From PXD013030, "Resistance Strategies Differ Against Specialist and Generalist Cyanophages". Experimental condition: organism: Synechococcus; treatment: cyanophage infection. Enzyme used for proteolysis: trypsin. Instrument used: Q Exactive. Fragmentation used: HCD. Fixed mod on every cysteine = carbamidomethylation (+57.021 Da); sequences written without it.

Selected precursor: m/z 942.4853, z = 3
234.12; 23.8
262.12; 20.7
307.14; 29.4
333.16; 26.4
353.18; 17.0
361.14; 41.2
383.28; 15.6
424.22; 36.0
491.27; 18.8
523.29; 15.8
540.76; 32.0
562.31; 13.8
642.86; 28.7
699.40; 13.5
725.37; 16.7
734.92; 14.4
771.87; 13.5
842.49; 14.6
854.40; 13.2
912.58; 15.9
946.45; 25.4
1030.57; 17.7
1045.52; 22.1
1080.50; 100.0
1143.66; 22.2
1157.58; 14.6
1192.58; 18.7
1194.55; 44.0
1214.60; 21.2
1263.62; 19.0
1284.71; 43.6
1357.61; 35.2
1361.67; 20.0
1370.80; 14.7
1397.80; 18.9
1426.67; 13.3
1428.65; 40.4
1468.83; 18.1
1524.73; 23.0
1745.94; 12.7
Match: IIRPAFTLGGSGGGIAYNPEEYAAICK
Est. probability: 0.90
Modified residues: only the fixed ones
Theoretical neutral mass: 2824.4218 Da
Explained intensity: 53%
Precursor neutral mass: 2824.434 Da
Fragment annotation:
1080.50	y9
1194.55	y10
1284.71	b14
1428.65	y12
1357.61	y11
540.76	y9++
307.14	y2
642.86	b14++
1397.80	b15
491.27	y4
1468.83	b16
725.37	y6
912.58	b8
383.28	b3
734.92	b16++
699.40	b15++
854.40	y7
1745.94	b18